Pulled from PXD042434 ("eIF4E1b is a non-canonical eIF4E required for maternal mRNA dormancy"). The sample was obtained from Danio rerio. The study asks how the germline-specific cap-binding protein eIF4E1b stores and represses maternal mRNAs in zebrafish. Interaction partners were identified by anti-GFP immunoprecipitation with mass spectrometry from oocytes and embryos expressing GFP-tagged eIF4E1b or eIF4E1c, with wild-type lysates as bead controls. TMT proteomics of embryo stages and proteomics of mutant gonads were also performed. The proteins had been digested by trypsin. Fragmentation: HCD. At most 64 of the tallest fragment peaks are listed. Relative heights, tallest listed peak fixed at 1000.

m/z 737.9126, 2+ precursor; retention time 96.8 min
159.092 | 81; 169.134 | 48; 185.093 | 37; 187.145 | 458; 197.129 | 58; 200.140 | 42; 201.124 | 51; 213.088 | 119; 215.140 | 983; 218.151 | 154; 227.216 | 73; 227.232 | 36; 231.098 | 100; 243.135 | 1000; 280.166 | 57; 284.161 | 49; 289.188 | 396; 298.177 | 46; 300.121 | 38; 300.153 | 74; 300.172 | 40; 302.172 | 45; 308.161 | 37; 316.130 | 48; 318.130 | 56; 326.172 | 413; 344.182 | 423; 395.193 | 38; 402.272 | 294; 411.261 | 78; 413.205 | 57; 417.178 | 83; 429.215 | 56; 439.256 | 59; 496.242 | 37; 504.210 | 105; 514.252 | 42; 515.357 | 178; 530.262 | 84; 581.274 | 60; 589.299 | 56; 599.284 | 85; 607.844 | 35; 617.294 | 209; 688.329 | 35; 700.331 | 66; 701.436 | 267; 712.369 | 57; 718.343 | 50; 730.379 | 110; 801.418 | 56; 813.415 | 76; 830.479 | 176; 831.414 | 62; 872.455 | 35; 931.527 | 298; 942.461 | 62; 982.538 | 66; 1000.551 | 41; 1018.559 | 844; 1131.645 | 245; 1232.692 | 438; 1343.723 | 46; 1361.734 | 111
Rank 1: IETLSTEWLIAAK
Assignment confidence: firm
Chemical formula: C68H111N15O21
Mass error: +1.9 ppm
Share of listed intensity explained: 77%
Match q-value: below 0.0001
Source protein: Transferrin receptor protein 1 (tfr1b, A0AB32TIL0)
Organism: Danio rerio
Observed mass: 1473.811 Da
Residues whose order the peaks leave open: A12-K13
Fragment ions:
ion	m/z
immonium W	159.09
y2-H2O	200.14
y2-NH3	201.12
internal-ET-H2O	213.09
a2	215.14
y2	218.15
internal-ET	231.10
b2	243.14
internal-TLS-H2O	284.16
y3	289.19
internal-STE-H2O	300.12
internal-WL	300.17
internal-TLS	302.17
internal-EW	316.13
internal-STE	318.13
b3-H2O	326.17
b3	344.18
y4	402.27
internal-TEW	417.18
internal-EWL	429.22
b4-H2O	439.26
internal-STEW	504.21
y5	515.36
internal-TEWL	530.26
y11-H2O(2+)	607.84
y6	701.44
y7	830.48
y8	931.53
b8-H2O	942.46
y9-H2O	1000.55
y9	1018.56
y10	1131.65
y11	1232.69
y12-H2O	1343.72
y12	1361.73